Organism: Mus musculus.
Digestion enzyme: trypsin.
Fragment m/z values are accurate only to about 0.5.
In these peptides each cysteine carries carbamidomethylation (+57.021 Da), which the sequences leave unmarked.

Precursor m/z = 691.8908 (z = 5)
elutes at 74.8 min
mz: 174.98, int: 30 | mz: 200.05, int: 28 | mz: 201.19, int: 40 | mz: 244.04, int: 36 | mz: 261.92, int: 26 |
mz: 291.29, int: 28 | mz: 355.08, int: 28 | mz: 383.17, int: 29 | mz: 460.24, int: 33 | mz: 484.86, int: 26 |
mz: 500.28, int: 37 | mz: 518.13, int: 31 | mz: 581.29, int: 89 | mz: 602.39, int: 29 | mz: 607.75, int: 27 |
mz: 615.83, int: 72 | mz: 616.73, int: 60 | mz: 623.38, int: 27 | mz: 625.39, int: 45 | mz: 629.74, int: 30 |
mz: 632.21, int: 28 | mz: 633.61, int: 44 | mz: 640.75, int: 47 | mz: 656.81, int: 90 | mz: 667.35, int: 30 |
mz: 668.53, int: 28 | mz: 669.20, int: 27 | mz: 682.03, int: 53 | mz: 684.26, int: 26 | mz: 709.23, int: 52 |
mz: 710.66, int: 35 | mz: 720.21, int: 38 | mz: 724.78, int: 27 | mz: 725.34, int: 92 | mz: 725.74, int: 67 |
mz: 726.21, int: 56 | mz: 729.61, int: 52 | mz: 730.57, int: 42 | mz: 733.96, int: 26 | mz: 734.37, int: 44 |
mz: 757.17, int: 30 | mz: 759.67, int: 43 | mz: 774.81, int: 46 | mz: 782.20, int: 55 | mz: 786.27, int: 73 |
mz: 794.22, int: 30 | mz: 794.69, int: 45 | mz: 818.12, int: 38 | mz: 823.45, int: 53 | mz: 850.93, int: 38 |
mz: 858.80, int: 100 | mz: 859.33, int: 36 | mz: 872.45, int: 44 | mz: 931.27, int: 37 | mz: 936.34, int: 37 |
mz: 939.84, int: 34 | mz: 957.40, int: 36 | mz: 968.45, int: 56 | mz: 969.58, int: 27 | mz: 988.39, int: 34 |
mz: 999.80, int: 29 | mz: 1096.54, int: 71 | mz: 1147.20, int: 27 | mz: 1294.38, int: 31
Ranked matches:
* YRSTCHNQNSMSICEEFSQQADDKGCFR - 90%
Mass error: -0.2 ppm
Explained intensity: 21%
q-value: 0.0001
Protein match: Pregnancy zone protein (Pzp, Q61838)
Location: 273-300
Taxon: Mus musculus
Precursor neutral mass: 3454.418 Da
Residues whose order the peaks leave open: Y1-N7, Q8-N9, S10-S12, I13-C14, F17-Q19, A21-D22, K24-F27
Fragment ions: y1 +R = 174.98 | y5 = 667.35 | y6 +D = 782.20 | y8 +AD = 968.45 | y8²⁺ = 484.86 | y9 +Q = 1096.54 | y14²⁺ = 858.80 | b7²⁺ = 460.24 | b9²⁺ +QN = 581.29 | b12²⁺ +SMS = 733.96 | b16²⁺ = 999.80 | y8 iso1 = 969.58